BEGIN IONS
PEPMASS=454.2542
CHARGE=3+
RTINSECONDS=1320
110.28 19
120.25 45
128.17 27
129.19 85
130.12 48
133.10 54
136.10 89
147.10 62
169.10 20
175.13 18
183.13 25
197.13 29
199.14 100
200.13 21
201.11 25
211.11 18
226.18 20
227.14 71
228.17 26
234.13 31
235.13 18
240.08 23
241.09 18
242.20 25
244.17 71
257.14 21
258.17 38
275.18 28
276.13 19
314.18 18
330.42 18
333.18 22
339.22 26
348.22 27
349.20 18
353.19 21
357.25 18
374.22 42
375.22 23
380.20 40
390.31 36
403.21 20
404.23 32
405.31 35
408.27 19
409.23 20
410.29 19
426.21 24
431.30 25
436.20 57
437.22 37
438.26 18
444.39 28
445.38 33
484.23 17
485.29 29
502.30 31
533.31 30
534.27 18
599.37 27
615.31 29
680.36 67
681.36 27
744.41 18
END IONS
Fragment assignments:
m/z 147.10: y1
m/z 275.18: y2
m/z 374.22: y3
m/z 502.30: y4
m/z 615.31: y5
m/z 744.41: y6
m/z 258.17: b2
m/z 257.14: y2-H2O
m/z 357.25: y3-NH3
m/z 484.23: y4-H2O
m/z 240.08: b2-H2O
m/z 436.20: b4-H2O
m/z 485.29: y4-NH3 or b8-H2O(2+)
m/z 136.10: Y immonium
Assignment: EKPVYELQVQK [secure, 98%]
PTMs: none
Calculated mass: 1359.7398 Da
Bonds covered: 7 of 10
Neutral mass: 1359.741 Da
Stretches of unproven order: E1-K2, P3-Y5

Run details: Organism of origin: Homo sapiens. Experimental condition: material: cerebrospinal fluid; clinical group: non-pregnant. The protein sample was treated with trypsin for digestion. Instrument: Orbitrap Fusion Lumos; fragmentation: HCD. Fragment tolerance: 0.5 m/z.